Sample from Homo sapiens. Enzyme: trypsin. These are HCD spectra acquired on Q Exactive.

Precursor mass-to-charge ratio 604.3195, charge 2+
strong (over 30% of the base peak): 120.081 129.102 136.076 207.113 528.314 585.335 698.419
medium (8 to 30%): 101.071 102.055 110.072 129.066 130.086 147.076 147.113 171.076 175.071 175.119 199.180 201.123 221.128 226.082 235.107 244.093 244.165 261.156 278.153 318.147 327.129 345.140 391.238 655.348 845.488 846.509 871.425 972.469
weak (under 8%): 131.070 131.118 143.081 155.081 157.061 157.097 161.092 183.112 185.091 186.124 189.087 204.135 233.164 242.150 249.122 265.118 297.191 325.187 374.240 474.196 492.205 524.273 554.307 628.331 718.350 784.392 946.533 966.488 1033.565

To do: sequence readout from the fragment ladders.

The uncharged mass of the precursor at m/z 604.3195 (2+) is 1206.624 Da.

y ions, from the C-terminus, starting at water plus a proton (19.018):
y1 147.113: +128.095 = K
y2 204.135: +57.022 = G
y3 261.156: +57.021 = G
y4 374.240: +113.084 = L/I
y6 528.314: +154.074 = a gap (could be G + P, in either order)
y7 585.335: +57.021 = G
y8 698.419: +113.084 = L/I
y9 845.488: +147.069 = F
y10 946.533: +101.045 = T
y11 1033.565: +87.032 = S
Whole peptide (MH+) minus the last y ion: 174.07 = a gap consistent with S + S

These steps get as far as <174.07>STFLG<154.074>LGGK, leaving the gaps open. Mass does not tell L from I, so L stands for either.

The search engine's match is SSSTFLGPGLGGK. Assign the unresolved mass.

The gap of 174.07 is SS, calculated 174.064.
The gap of 154.074 is PG, calculated 154.074.
Total: 1206.624 Da calculated, 1206.624 Da from the precursor.

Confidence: almost certain
Identified fragments: y7 (585.335), y8 (698.419), immonium F (120.081), y1-H2O (129.102), y6 (528.314), y1 (147.113), y3 (261.156), y9 (845.488), b2 (175.071), y1-NH3 (130.086), a2 (147.076), b3-H2O (244.093), b4-H2O (345.140), internal-ST-H2O (171.076), internal-TF-CO (221.128), y10 (946.533), y2-H2O (186.124), internal-ST (189.087), b2-H2O (157.061), y11 (1033.565), internal-TF (249.122), internal-GP (155.081), y2 (204.135), internal-LGPG (325.187), internal-ST-CO (161.092), y4 (374.240), b5-H2O (492.205)